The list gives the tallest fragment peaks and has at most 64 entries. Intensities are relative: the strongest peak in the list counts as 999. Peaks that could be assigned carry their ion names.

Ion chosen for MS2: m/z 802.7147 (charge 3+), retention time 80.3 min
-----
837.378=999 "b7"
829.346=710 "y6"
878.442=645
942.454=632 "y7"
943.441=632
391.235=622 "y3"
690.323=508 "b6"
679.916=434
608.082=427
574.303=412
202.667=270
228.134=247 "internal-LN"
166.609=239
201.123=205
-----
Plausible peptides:
1. KDDSPFFVLNSDVIC[Carbamidomethyl]DYPFK (90%)
PTMs: carbamidomethylation on C15
Theoretical neutral mass: 2405.1249 Da
Error: -1.1 ppm
Explained intensity: 53%
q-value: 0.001
Source protein: Mannose-1-phosphate guanyltransferase (MPG1, O93827)
Order not shown by the fragments: K1-F6, V8-V13, C15-Y17, P18-K20

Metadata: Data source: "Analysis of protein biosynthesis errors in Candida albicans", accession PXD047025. The specimen is from Candida albicans. Sample conditions: strain: T0; genotype: wild type; material: cells; medium: YPD; time: exponential phase (OD 1.0-1.5). The protein sample was treated with trypsin for digestion. Acquisition was done on Q Exactive.